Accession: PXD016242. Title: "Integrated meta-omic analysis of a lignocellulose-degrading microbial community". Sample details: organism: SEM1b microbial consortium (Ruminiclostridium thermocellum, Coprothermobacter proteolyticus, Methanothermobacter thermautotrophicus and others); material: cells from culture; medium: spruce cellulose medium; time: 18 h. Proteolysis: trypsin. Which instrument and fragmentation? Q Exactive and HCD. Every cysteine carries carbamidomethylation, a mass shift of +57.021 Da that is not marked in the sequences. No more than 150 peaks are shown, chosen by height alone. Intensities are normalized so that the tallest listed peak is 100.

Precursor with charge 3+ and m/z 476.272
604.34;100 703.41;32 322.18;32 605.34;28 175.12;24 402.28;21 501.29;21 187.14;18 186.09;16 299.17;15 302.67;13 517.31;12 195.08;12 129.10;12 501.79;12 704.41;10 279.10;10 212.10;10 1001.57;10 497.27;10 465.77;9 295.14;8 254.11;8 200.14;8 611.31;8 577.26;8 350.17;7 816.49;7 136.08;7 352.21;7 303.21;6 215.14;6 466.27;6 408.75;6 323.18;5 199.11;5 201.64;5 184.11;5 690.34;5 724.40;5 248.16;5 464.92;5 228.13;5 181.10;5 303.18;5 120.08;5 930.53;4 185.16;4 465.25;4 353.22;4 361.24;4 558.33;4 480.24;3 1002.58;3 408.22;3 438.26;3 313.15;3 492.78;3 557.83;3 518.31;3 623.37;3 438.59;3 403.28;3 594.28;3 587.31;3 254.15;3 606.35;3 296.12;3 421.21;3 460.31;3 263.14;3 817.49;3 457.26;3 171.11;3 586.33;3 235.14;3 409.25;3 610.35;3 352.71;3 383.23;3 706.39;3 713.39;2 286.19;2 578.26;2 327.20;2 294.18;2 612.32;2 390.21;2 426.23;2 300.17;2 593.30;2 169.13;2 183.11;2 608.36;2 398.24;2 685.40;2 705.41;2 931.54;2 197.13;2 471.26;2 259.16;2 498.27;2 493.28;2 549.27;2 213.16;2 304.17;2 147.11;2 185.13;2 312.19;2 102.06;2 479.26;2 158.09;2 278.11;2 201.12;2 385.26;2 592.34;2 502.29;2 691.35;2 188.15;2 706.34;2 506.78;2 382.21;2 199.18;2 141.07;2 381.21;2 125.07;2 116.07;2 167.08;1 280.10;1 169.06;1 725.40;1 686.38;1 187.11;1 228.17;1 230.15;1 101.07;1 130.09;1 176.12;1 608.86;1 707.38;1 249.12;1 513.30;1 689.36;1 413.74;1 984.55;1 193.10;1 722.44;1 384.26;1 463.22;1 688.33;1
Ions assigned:
y5: 604.34
y6: 703.41
y5 isotope: 605.34
y1: 175.12
y3: 402.28
y9++: 501.29
internal TI-CO: 187.14
internal AN: 186.09
internal IAN: 299.17
y5++: 302.67
y4: 517.31
b2-NH3: 195.08
y9++ isotope: 501.79
y6 isotope: 704.41
b2: 212.10
y9: 1001.57
b5: 497.27
y8++: 465.77
b3-H2O: 295.14
internal NL-CO: 200.14
b6: 611.31
y7: 816.49
y6++: 352.21
y2: 303.21
internal TI: 215.14
y8++ isotope: 466.27
y7++: 408.75
internal PT: 199.11
y3++: 201.64
a2: 184.11
b7: 724.40
internal NL: 228.13
internal PT-H2O: 181.10
y5++ isotope: 303.18
y8: 930.53
internal LV-CO: 185.16
y10++ isotope: 558.33
b5-NH3: 480.24
y9 isotope: 1002.58
b4-H2O: 408.22
y12+++: 438.26
b3: 313.15
y9-NH3++: 492.78
y10++: 557.83
y4 isotope: 518.31
y12+++ isotope: 438.59
y3 isotope: 403.28
b6-NH3: 594.28
y5-NH3: 587.31
y5 2nd isotope: 606.35
b3-NH3: 296.12
y7 isotope: 817.49
y8-NH3++: 457.26
internal PT-CO: 171.11
y5-H2O: 586.33
y7++ isotope: 409.25
internal PTIANL: 610.35
y6++ isotope: 352.71
internal PTIA: 383.23
b7-H2O: 706.39
y2-NH3: 286.19
internal NLV: 327.20
internal PTI-H2O: 294.18
b6 isotope: 612.32
b4: 426.23
internal IAN isotope: 300.17
b6-H2O: 593.30
y11++: 608.36
a4: 398.24
y6-H2O: 685.40
y6 2nd isotope: 705.41
y8 isotope: 931.54
internal TI-H2O: 197.13
y4++: 259.16
b5 isotope: 498.27
y9-NH3++ isotope: 493.28
internal LV: 213.16
internal IA: 185.13
internal PTI: 312.19
b5-H2O: 479.26
y1-NH3: 158.09
y3-NH3: 385.26
y9++ 2nd isotope: 502.29
internal TI-CO isotope: 188.15
b7 isotope: 725.40
y6-NH3: 686.38
internal VS: 187.11
internal VK: 228.17
y1 isotope: 176.12
y11++ isotope: 608.86
y9-NH3: 984.55
Best match: NPTIANLVSDVKR
Confidence in the match: 99%
PTMs: none; Elemental formula: C61H107N19O20; Theoretical neutral mass: 1425.7940 Da; Share of listed intensity explained: 76%; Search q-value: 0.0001; From protein: Methyl-coenzyme M reductase II subunit beta (mrtB, P21111); Residues: 32-44; Order not shown by the fragments: none